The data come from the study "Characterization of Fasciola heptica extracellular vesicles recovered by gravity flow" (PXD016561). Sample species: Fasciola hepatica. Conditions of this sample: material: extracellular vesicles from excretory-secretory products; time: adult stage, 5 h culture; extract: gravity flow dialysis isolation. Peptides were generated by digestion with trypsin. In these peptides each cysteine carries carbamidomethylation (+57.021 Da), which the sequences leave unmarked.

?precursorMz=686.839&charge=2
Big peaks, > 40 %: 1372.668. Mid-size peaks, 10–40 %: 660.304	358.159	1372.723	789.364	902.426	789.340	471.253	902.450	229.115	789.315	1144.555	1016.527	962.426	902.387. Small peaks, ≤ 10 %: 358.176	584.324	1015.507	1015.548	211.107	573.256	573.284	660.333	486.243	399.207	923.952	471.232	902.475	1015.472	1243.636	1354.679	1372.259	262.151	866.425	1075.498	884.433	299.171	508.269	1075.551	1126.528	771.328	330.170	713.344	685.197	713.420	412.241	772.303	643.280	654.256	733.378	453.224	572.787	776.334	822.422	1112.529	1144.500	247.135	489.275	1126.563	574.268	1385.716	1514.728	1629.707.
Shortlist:
1. (ac)-SVELLESSSHSR (0.99)
PTMs: acetylation on the N-terminus
Backbone bonds with an ion: 10 of 11
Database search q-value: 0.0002
Protein match: Cell cycle control protein 50A (D915_010603, A0A4E0R939)
Species: Fasciola hepatica
Residues the ladder does not order: S11-R12
Matched peaks: 211.107 b2-H2O, 229.115 b2, 262.151 y2, 330.170 a3, 358.159 b3, 399.207 y3, 471.253 b4, 486.243 y4, 508.269 y9++, 572.787 y10++, 573.284 y5, 584.324 b5, 643.280 y6-NH3, 660.304 y6, 771.328 y7-H2O, 789.340 y7, 884.433 y8-H2O, 902.426 y8, 1015.507 y9, 1126.563 y10-H2O, 1144.555 y10, 1243.636 y11, 1372.668 parent